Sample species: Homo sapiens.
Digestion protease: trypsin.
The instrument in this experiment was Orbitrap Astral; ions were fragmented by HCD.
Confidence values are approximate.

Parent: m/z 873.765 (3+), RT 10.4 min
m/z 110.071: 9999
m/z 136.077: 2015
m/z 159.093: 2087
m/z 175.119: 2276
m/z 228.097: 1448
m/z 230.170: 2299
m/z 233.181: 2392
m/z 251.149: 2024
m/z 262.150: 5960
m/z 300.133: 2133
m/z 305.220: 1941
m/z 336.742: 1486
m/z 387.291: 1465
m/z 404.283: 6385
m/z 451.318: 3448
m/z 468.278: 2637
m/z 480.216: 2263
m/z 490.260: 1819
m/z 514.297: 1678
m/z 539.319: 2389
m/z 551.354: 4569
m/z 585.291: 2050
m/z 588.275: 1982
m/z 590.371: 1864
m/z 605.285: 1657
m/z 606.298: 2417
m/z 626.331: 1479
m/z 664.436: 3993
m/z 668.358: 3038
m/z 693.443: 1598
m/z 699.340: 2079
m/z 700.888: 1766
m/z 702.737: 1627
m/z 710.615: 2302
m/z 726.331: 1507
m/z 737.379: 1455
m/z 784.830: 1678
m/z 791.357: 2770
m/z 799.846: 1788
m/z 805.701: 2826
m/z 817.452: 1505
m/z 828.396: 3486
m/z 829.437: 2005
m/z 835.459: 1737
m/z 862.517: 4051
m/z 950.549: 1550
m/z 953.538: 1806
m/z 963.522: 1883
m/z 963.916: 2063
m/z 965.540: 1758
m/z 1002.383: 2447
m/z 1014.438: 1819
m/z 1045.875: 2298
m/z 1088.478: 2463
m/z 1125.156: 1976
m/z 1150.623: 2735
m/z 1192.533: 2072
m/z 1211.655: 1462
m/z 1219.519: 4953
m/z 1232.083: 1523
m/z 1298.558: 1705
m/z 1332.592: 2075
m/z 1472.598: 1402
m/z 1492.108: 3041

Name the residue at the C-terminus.
K, lysine.

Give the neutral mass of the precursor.
That works out to 2618.273 Da: (m/z − 1.00728) × 3.

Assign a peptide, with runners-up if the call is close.
[TMTpro]-YAEC[Carbamidomethyl]MEMLHEAQEELK[TMTpro]
Assignment confidence: 99%
Competing matches: none

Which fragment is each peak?
y1 (451.32), y3 (693.44), y5 (950.55), y7 (1150.62), y9²⁺ (700.89), b1 (468.28), b2 (539.32), b3 (668.36), b4 (828.40), b6 (1088.48), b7 (1219.52), b8 (1332.59), b10²⁺ (799.85), b13²⁺ (963.92), b9-H2O²⁺ (726.33), imm H (110.07), imm Y (136.08)

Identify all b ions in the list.
b1, b2, b3, b4, b6, b7, b8, b10 and b13.

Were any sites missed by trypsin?
Zero missed sites.

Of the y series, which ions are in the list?
y1, y3, y5, y7 and y9.